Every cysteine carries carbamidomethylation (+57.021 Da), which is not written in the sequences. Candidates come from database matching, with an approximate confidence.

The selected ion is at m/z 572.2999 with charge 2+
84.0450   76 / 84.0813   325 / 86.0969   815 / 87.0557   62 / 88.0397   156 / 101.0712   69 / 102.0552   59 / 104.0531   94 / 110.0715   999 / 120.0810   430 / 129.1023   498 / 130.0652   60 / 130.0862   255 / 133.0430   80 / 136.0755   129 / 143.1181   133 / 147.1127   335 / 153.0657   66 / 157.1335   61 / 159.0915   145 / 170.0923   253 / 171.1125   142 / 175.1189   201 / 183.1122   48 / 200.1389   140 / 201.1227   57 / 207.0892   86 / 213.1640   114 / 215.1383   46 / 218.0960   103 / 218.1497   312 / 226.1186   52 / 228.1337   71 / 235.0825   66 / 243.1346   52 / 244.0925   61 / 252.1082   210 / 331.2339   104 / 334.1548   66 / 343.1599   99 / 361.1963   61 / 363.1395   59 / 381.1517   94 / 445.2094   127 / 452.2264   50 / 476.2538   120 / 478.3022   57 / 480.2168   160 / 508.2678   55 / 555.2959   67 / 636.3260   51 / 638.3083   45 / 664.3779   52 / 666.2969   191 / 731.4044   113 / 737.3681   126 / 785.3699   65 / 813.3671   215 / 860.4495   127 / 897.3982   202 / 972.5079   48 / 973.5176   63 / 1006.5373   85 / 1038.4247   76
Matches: {"HNEVWFLAK": 0.99}
Calculated mass: 1142.5873 Da
Error: -1.8 ppm
Explained intensity: 66%
Protein: Heme-binding protein 2 (DPMN_129948, A0A9D4H5Q2)
Neutral mass: 1142.585 Da
Identified fragments:
84.0450   76 imm E-H2O / 84.0813   325 imm K-NH3 / 86.0969   815 imm L/I / 87.0557   62 imm N / 88.0397   156 none / 101.0712   69 none / 102.0552   59 imm E / 104.0531   94 none / 110.0715   999 imm H / 120.0810   430 imm F / 129.1023   498 y1-H2O / 130.0652   60 none / 130.0862   255 y1-NH3 / 133.0430   80 none / 136.0755   129 none / 143.1181   133 none / 147.1127   335 y1 / 153.0657   66 none / 157.1335   61 none / 159.0915   145 imm W / 170.0923   253 none / 171.1125   142 none / 175.1189   201 none / 183.1122   48 none / 200.1389   140 y2-H2O / 201.1227   57 y2-NH3 / 207.0892   86 none / 213.1640   114 none / 215.1383   46 none / 218.0960   103 none / 218.1497   312 y2 / 226.1186   52 none / 228.1337   71 none / 235.0825   66 b2-NH3 / 243.1346   52 none / 244.0925   61 NE internal / 252.1082   210 b2 / 331.2339   104 y3 / 334.1548   66 WF internal / 343.1599   99 NEV internal / 361.1963   61 none / 363.1395   59 b3-H2O / 381.1517   94 b3 / 445.2094   127 none / 452.2264   50 a4 / 476.2538   120 none / 478.3022   57 y4 / 480.2168   160 b4 / 508.2678   55 none / 555.2959   67 none / 636.3260   51 none / 638.3083   45 a5 / 664.3779   52 y5 / 666.2969   191 b5 / 731.4044   113 none / 737.3681   126 none / 785.3699   65 a6 / 813.3671   215 b6 / 860.4495   127 none / 897.3982   202 none / 972.5079   48 none / 973.5176   63 none / 1006.5373   85 y8 / 1038.4247   76 none

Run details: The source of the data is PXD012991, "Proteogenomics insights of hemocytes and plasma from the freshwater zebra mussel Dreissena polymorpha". Sampled organism(s): Dreissena polymorpha. Proteolysis was carried out with trypsin. The spectra were recorded on Q Exactive.